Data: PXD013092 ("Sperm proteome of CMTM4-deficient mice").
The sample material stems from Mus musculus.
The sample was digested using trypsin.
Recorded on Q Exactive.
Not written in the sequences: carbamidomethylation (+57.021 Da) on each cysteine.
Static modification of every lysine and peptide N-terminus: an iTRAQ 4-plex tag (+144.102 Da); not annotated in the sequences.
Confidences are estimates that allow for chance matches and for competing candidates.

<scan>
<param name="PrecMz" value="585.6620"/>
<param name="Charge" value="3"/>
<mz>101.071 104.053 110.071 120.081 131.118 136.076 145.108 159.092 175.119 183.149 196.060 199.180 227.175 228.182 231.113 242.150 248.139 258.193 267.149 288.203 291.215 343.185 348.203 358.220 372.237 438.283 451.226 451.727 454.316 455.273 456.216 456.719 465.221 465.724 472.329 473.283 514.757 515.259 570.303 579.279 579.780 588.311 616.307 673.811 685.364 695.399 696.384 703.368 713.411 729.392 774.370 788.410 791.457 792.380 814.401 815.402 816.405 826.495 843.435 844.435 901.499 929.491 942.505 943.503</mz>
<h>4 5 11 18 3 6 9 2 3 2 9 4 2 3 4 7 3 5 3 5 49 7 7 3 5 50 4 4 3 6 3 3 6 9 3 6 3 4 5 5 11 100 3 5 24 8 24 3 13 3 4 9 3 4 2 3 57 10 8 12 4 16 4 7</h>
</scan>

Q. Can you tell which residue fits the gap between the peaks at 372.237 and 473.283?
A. Taking the difference yields 101.046, in agreement with threonine (T), residue mass 101.048.

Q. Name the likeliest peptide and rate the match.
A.
  LNTDPMLLQFFK: 99%

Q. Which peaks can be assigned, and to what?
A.
| m/z | ion |
|---|---|
| 291.22 | y1 |
| 438.28 | y2 |
| 713.41 | y4 |
| 826.50 | y5 |
| 258.19 | b1 |
| 372.24 | b2 |
| 473.28 | b3 |
| 588.31 | b4 |
| 685.36 | b5 |
| 816.41 | b6 |
| 929.49 | b7 |
| 695.40 | y4-H2O |
| 696.38 | y4-NH3 |
| 455.27 | b3-H2O |
| 570.30 | b4-H2O |
| 788.41 | a6 |
| 901.50 | a7 |
| 199.18 | internal-LL-CO |
| 227.18 | internal-LL |
| 242.15 | internal-LQ |
| 101.07 | imm(Q) |
| 104.05 | imm(M) |
| 120.08 | imm(F) |
| 145.11 | whole tag |

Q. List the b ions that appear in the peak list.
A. b1, b2, b3, b4, b5, b6 and b7.